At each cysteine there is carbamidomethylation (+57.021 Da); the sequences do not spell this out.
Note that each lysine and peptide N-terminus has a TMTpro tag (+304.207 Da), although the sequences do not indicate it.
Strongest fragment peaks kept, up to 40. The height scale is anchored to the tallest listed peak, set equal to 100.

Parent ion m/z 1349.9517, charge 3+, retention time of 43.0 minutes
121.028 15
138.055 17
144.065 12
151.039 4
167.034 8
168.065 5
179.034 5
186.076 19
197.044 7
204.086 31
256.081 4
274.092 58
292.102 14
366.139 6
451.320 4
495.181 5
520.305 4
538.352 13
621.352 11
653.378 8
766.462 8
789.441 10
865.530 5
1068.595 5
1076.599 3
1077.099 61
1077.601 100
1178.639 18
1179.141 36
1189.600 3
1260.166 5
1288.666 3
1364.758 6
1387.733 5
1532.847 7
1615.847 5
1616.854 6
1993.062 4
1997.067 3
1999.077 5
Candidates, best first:
#1 SQTPAPSSEVVLDSK with O-linked sugar of composition HexNAc2Hex2NeuAc4 (+1894.646 Da); the site is not settled	probable, 90%
Neutral mass: 4046.833 Da
Peak annotations: 138.055 HexNAc fragment oxonium, 144.065 HexNAc fragment oxonium, 168.065 HexNAc-2H2O oxonium, 186.076 HexNAc-H2O oxonium, 204.086 HexNAc oxonium, 274.092 NeuAc-H2O oxonium, 292.102 NeuAc oxonium, 366.139 HexHexNAc oxonium, 451.320 y1, 520.305 b2, 538.352 y2, 621.352 b3, 653.378 y3, 766.462 y4, 789.441 b5, 865.530 y5, 1077.099 Y0(2+), 1077.601 Y0(2+)+i, 1178.639 Y1(2+), 1179.141 Y1(2+)+i, 1189.600 b9, 1288.666 b10, 1364.758 y10, 1387.733 b11, 1532.847 y12, 1615.847 b13, 1616.854 y13-NH3

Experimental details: The biological material was derived from Homo sapiens. The digesting enzyme was trypsin. Acquisition details: instrument Orbitrap Ascend, fragmentation HCD.